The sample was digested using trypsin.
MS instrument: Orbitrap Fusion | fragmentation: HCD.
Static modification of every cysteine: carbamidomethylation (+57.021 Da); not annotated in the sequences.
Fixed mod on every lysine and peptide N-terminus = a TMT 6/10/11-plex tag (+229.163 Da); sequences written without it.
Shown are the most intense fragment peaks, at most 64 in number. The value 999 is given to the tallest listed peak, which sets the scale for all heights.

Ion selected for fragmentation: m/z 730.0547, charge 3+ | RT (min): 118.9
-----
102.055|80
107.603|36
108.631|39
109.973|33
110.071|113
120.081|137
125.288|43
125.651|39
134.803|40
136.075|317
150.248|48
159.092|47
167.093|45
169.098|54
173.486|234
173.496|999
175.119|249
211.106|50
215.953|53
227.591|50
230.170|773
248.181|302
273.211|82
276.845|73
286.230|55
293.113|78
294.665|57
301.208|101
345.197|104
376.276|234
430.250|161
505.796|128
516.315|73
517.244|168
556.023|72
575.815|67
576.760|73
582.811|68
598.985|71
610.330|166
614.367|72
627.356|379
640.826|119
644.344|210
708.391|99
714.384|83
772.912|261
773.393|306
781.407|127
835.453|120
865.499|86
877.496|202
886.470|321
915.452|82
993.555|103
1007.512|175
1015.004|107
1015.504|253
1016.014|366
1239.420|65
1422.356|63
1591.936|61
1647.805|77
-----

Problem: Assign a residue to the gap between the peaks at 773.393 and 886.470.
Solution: The two peaks differ by 113.077; this matches leucine or isoleucine (L/I), residue mass 113.084.

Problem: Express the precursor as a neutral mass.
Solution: Result 2187.142 Da; calc: (m/z − 1.00728) × 3.

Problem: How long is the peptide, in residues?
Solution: 17 residues long.

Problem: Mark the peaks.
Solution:
175.12,y1 +R
627.36,y6
505.80,y9^2 +QVR
708.39,y12^2 +LYE
772.91,y13^2 +E
301.21,b1 +A
430.25,b2 +E
644.34,b4 +VD
773.39,b5 +E
886.47,b6 +L
781.41,b11^2
610.33,y6-NH3
865.50,y8-NH3
993.56,y9-NH3
273.21,a1
102.06,imm. E
136.08,imm. Y
230.17,cleaved tag

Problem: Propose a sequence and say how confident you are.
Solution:
1. AEVDELYEQVRPLGQGR: 99%

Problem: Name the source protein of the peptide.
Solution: Serine/threonine-protein kinase SBK2 (A0A8D1S5X0), residues 56 to 72 (not unique: other genes encoding it, 1).

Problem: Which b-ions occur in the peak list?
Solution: b1, b2, b4, b5, b6 and b11.

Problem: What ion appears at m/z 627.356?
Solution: That's y6 at m/z 627.356, in other words the last 6 residues (PLGQGR), charge 1+.

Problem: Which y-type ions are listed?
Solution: y1, y6, y9, y12 and y13.